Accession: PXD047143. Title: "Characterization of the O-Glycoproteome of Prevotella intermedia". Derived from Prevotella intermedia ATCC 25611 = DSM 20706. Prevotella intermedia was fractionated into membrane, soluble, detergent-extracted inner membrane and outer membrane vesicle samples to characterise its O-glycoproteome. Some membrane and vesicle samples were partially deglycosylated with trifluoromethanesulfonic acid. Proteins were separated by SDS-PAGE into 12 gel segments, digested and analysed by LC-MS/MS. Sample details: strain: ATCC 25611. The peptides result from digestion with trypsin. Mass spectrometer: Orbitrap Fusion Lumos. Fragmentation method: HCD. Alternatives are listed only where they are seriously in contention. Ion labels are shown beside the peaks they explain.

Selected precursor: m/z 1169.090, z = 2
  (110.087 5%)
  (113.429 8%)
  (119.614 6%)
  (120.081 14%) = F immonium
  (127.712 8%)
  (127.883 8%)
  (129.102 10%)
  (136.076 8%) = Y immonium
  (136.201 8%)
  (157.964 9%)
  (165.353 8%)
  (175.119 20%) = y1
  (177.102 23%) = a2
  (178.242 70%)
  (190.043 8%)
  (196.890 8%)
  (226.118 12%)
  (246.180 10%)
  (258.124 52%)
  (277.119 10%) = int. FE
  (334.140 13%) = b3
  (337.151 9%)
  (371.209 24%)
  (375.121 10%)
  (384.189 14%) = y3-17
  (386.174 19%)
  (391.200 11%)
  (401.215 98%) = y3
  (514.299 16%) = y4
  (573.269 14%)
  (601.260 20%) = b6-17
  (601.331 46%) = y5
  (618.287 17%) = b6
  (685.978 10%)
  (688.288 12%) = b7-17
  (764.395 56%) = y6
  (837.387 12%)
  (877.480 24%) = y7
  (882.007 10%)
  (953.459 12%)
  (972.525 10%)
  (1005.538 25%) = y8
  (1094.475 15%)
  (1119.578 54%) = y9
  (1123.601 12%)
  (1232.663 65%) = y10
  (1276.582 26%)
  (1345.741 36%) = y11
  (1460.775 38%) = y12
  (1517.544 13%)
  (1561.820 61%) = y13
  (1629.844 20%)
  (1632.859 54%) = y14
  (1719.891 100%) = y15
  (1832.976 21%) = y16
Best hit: GFEGNLSATDILNQIYSLPER, probability 0.99
PTMs: none
Chemical formula: C103H161N27O35
Monoisotopic mass: 2336.1648 Da
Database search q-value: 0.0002
Protein match: Probable dual-specificity RNA methyltransferase RlmN (rlmN, A0A2G8I5A5)
Measured neutral mass: 2336.165 Da
Termini: one end was not made by the enzyme
Stretches of unproven order: G1-E3, G4-N5, P19-E20